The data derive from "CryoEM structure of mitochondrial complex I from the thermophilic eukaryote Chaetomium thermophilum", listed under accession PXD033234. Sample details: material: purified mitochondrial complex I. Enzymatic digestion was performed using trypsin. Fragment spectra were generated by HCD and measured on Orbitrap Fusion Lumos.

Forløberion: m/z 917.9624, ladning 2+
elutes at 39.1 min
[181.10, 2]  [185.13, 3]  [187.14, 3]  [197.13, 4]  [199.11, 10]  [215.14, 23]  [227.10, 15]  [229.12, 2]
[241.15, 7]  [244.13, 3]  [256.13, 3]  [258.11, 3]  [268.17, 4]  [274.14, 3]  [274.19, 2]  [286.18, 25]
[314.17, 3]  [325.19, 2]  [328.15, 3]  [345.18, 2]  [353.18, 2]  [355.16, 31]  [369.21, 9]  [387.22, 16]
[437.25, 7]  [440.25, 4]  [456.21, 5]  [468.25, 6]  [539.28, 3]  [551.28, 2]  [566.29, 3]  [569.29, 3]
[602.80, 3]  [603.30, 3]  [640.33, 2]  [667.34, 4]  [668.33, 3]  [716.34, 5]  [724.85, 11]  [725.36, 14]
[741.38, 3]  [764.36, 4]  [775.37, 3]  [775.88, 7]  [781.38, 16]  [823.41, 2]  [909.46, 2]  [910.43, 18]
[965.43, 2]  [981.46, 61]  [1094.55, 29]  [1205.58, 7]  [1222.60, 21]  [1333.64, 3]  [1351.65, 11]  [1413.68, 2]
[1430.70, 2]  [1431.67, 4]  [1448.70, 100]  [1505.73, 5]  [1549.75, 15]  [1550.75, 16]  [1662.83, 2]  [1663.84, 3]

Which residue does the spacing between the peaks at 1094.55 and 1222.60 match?
Here the gap is 128.05, a match for glutamine (Q) with its residue mass of 128.06.

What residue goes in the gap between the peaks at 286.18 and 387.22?
Gap: 101.04 | Match: threonine (T) | Residue mass: 101.05

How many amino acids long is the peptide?
Peptide length = 16 residues.

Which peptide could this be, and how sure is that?
  TAITPEQIAENTEYVR, 99%

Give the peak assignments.
ion	m/z
y2	274.19
y3	437.25
y4	566.29
y5	667.34
y6	781.38
y7	910.43
y8	981.46
y9	1094.55
y10	1222.60
y11	1351.65
y12	1448.70
y12++	724.85
y13	1549.75
y13++	775.37
y14	1662.83
b3	286.18
b4	387.22
b7	741.38
y6-NH3	764.36
y10-NH3	1205.58
y10-H2O++	602.80
y11-H2O	1333.64
y12-H2O	1430.70
y12-NH3	1431.67
y12-NH3++	716.34
y14-NH3++	823.41
b3-H2O	268.17
b4-H2O	369.21
int(TP-H2O)	181.10
int(AI)	185.13
int(IT-CO)	187.14
int(IT-H2O)	197.13
int(TP)	199.11
int(IT)	215.14
int(PE)	227.10
int(EQ)	258.11
int(IAE)	314.17
int(TPE)	328.15
int(PEQ)	355.16
int(TPEQ)	456.21
int(PEQI)	468.25
int(PEQIA)	539.28
int(PEQIAE)	668.33
y10-H2O++ isotope	603.30
y12++ isotope	725.36
y13 isotope	1550.75
y14 isotope	1663.84

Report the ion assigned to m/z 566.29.
Ion y4 is the peak at m/z 566.29: the last 4 residues (EYVR), charge 1+.